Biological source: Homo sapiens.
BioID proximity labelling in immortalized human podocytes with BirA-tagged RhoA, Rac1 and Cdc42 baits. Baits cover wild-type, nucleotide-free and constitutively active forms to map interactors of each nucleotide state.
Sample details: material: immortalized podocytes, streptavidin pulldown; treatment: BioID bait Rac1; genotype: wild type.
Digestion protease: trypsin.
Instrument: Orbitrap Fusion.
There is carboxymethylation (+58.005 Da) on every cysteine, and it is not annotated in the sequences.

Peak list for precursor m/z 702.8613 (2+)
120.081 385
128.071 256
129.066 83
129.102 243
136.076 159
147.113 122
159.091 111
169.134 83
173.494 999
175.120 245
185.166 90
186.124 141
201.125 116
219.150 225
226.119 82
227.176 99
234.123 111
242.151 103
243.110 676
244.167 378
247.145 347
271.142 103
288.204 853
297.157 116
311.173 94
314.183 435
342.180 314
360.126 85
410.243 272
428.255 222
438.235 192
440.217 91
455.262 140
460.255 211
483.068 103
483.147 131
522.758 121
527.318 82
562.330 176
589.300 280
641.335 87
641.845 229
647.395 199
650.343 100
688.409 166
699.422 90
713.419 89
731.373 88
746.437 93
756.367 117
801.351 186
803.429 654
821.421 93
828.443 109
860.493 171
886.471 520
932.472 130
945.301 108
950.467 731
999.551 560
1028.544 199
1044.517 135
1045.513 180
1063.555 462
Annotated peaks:
* 175.120 = y1
* 288.204 = y2
* 460.255 = y4
* 589.300 = y5
* 803.429 = y7
* 950.467 = y8
* 1063.555 = y9
* 129.066 = b2
* 243.110 = b3
* 342.180 = b4
* 455.262 = b5
* 886.471 = y8-CH4SO
* 999.551 = y9-CH4SO
* 438.235 = b5-NH3
* 314.183 = a4
* 271.142 = int. GNV
Potential peptides:
1) AGNVLM(ox)TLEGDIR (prob. 99%)
Modified residues: oxidation on M6 | Calculated monoisotopic mass: 1403.7079 Da | Precursor mass error: +0.1 ppm | Matched intensity: 44% | Bonds covered: 9 of 12 | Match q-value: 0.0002 | From protein: Serine/threonine-protein kinase 10 (STK10, O94804) | Position in protein: 160-172 | Residues the ladder does not order: A1-G2, T7-L8, G10-D11